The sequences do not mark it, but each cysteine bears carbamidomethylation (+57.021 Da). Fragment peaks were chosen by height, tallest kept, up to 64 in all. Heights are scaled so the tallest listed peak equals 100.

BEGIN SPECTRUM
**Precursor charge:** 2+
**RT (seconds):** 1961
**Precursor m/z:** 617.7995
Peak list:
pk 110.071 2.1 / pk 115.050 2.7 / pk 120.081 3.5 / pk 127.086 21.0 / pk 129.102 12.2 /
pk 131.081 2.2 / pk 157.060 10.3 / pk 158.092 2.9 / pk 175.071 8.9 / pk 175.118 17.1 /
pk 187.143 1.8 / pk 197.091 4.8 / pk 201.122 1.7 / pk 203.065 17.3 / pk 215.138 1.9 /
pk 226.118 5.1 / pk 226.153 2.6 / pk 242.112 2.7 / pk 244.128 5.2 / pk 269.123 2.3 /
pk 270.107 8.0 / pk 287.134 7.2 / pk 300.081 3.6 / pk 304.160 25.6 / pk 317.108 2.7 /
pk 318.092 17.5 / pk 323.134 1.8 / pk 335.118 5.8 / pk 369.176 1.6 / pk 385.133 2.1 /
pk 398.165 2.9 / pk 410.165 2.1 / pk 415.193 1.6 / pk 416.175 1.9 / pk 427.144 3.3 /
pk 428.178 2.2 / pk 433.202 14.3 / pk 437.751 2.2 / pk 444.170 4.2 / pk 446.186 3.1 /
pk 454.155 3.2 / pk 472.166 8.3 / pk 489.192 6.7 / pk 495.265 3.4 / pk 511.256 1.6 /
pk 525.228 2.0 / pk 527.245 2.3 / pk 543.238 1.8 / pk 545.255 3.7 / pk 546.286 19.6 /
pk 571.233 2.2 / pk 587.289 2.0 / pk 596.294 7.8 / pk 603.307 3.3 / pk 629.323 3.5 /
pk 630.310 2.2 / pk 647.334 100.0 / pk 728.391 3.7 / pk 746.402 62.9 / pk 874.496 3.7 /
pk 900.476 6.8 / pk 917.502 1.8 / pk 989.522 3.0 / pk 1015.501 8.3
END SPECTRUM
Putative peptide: SDDK(carb)VTLEER
P(correct): 85%
Also possible: something unlisted 15%
Monoisotopic mass: 1233.5837 Da
Precursor error: +0.6 ppm
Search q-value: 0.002
Residues the ladder does not order: S1-D2
Assignments: 158.092 [y1-NH3] | 175.071 [a2] | 175.118 [y1] | 187.143 [TL-CO internal] | 201.122 [VT internal] | 203.065 [b2] | 215.138 [TL internal] | 287.134 [y2-NH3] | 300.081 [b3-H2O] | 304.160 [y2] | 318.092 [b3] | 415.193 [y3-H2O] | 416.175 [y3-NH3] | 433.202 [y3] | 472.166 [b4-NH3] | 489.192 [b4] | 546.286 [y4] | 571.233 [b5-NH3] | 629.323 [y5-H2O] | 630.310 [y5-NH3] | 647.334 [y5] | 728.391 [y6-H2O] | 746.402 [y6] | 900.476 [y7-NH3] | 917.502 [y7] | 1015.501 [y8-NH3]

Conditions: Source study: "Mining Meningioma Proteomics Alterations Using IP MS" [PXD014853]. The sample comes from Homo sapiens. Sample details: material: brain tumor tissue lysate; treatment: immunoprecipitation with anti-ANXA2 antibody; extract: ANXA2 immunoprecipitate, SDS-PAGE separated. Enzyme used for proteolysis: trypsin. These are HCD spectra acquired on Q Exactive.